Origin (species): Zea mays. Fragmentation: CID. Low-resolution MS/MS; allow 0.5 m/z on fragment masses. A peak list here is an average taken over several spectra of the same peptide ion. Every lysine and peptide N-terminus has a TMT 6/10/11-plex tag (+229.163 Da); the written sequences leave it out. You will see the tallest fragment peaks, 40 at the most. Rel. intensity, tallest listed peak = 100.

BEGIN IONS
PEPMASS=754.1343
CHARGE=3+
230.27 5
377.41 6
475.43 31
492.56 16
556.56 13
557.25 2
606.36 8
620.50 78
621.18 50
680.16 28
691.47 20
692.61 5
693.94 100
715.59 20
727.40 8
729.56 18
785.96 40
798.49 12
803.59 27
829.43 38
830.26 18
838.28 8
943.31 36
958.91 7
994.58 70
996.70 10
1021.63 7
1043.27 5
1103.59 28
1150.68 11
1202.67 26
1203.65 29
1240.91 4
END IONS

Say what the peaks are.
[(693.94, "b8++"), (620.50, "b7++"), (785.96, "b10++"), (829.43, "b11++"), (943.31, "b13++"), (475.43, "y2"), (803.59, "y5"), (729.56, "b9++"), (1150.68, "y8"), (958.91, "y13++"), (1021.63, "y7")]

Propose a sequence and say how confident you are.
DVKPIVEFALSQVK
Confidence: 0.99

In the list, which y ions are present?
y2, y5, y7, y8 and y13.